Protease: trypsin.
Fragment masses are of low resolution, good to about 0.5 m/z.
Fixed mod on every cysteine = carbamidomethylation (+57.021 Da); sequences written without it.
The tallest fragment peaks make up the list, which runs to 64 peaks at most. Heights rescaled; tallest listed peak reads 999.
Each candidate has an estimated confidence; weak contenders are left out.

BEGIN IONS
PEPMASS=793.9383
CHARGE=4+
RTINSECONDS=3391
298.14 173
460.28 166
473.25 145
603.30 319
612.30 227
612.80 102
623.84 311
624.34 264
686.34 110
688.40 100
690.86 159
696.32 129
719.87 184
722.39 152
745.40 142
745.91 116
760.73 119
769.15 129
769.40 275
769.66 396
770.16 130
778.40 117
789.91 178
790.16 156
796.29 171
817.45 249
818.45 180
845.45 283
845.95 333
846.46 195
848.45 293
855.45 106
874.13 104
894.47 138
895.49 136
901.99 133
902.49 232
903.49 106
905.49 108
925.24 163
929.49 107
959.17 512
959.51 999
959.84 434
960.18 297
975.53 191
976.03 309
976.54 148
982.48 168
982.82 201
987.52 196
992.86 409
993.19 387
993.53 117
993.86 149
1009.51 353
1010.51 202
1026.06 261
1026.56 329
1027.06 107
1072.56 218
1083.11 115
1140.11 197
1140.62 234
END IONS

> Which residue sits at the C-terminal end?
The residue is lysine (K).

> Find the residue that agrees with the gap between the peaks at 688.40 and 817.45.
The observed gap, 129.05, agrees with the residue mass of glutamate (E), 129.04.

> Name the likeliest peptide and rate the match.
VPTPDVSVVDLTFLAEKDTSIKEIDSLLK, probability 99%

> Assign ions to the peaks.
y4 (460.28), y6 (688.40), y7 (817.45), y11²⁺ (623.84), y15²⁺ (845.95), y16²⁺ (902.49), y17²⁺ (976.03), y18²⁺ (1026.56), y19²⁺ (1083.11), y20²⁺ (1140.62), y26³⁺ (959.51), y27³⁺ (992.86), b3 (298.14), b7 (696.32), b9 (894.47), b10 (1009.51), b15-H2O²⁺ (769.15), b10+i (1010.51)

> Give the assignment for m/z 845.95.
The ion observed at m/z 845.95 is y15²⁺. It represents the last 15 residues (AEKDTSIKEIDSLLK), charge 2+.